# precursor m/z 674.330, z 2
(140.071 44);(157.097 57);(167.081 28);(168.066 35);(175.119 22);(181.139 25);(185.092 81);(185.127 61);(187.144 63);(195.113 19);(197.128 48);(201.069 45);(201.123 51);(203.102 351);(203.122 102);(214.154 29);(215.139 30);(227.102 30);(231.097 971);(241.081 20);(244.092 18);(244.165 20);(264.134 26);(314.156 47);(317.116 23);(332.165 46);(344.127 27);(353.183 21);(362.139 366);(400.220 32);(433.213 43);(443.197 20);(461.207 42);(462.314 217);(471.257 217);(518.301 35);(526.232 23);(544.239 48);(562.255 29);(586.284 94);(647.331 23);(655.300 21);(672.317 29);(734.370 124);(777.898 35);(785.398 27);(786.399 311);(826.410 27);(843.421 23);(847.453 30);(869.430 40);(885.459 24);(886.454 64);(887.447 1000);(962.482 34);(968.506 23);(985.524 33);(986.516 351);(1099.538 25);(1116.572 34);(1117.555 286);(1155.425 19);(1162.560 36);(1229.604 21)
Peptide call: TEMVTISDASQR[+10.0083], probability 99%
Calculated mass: 1346.6375 Da
Matched intensity: 76%
Bond coverage: 8 of 11
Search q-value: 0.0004
From protein: Band 4.1-like protein 2 (EPB41L2, O43491)
Protein's organism: Homo sapiens
Observed mass: 1346.645 Da
Order not fixed by the main ion series: T1-E2, I6-S7, S10-Q11
What each peak is:
(140.071 44) (unknown);(157.097 57) (unknown);(167.081 28) (unknown);(168.066 35) (unknown);(175.119 22) (unknown);(181.139 25) (unknown);(185.092 81) (unknown);(185.127 61) (y1);(187.144 63) (int(TI-CO));(195.113 19) (unknown);(197.128 48) (int(TI-H2O));(201.069 45) (unknown);(201.123 51) (int(VT));(203.102 351) (a2);(203.122 102) (unknown);(214.154 29) (unknown);(215.139 30) (int(TI));(227.102 30) (unknown);(231.097 971) (b2);(241.081 20) (unknown);(244.092 18) (unknown);(244.165 20) (unknown);(264.134 26) (unknown);(314.156 47) (int(MVT-H2O));(317.116 23) (unknown);(332.165 46) (int(MVT));(344.127 27) (b3-H2O);(353.183 21) (unknown);(362.139 366) (b3);(400.220 32) (y3);(433.213 43) (a4);(443.197 20) (b4-H2O);(461.207 42) (b4);(462.314 217) (unknown);(471.257 217) (y4);(518.301 35) (unknown);(526.232 23) (unknown);(544.239 48) (b5-H2O);(562.255 29) (b5);(586.284 94) (y5);(647.331 23) (unknown);(655.300 21) (y6-H2O);(672.317 29) (unknown);(734.370 124) (unknown);(777.898 35) (unknown);(785.398 27) (unknown);(786.399 311) (y7);(826.410 27) (unknown);(843.421 23) (unknown);(847.453 30) (unknown);(869.430 40) (y8-H2O);(885.459 24) (unknown);(886.454 64) (unknown);(887.447 1000) (y8);(962.482 34) (unknown);(968.506 23) (y9-H2O);(985.524 33) (unknown);(986.516 351) (y9);(1099.538 25) (y10-H2O);(1116.572 34) (unknown);(1117.555 286) (y10);(1155.425 19) (unknown);(1162.560 36) (unknown);(1229.604 21) (unknown)

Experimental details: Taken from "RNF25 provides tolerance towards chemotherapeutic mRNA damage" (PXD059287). The sample was taken from Homo sapiens. Sample conditions: strain: HAP1; material: cells; dose: 5 µM; time: 4 hours; extract: diGly (ubiquitin remnant) peptide enrichment. Digestion protease: trypsin. Instrument used: Q Exactive Plus. Fragmentation used: HCD.